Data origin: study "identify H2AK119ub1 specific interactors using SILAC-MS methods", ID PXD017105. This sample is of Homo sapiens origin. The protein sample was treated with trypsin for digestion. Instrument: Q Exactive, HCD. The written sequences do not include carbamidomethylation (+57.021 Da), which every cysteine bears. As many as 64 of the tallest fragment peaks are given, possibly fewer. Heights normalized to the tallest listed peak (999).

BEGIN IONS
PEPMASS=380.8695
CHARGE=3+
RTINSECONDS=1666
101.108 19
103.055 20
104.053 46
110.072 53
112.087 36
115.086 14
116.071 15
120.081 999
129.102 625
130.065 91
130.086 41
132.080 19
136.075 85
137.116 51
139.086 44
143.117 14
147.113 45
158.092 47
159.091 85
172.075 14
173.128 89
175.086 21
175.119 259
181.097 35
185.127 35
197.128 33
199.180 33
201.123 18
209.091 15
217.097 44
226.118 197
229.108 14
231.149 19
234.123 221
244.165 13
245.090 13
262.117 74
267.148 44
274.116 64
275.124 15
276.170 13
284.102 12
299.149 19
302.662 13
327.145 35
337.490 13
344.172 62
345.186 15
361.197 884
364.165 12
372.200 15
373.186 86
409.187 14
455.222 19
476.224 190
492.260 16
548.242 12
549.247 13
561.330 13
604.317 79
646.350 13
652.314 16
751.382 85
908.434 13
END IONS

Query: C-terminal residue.
R (arginine).

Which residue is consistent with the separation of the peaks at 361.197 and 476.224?
Peak-to-peak difference 115.027; matches aspartate (D), residue mass 115.027.

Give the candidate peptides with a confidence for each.
KNFFKDWR (near certain)

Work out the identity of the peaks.
120.08 immonium F
361.20 y2
175.12 y1
234.12 int. NF-CO
226.12 b2-NH3
476.22 y3
373.19 b3-NH3
751.38 y5
159.09 immonium W
604.32 y4
262.12 int. NF
344.17 y2-NH3
158.09 y1-NH3
112.09 immonium R-NH3
101.11 a1
372.20 b3-H2O
409.19 int. NFF
276.17 int. FK
302.66 y4(2+)

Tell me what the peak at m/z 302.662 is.
The peak at m/z 302.662 is y4(2+): the last 4 residues (KDWR), charge 2+.

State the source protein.
DNA topoisomerase 1 (TOP1, P11387), residues 276 to 283.

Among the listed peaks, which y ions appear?
y1, y2, y3, y4 and y5.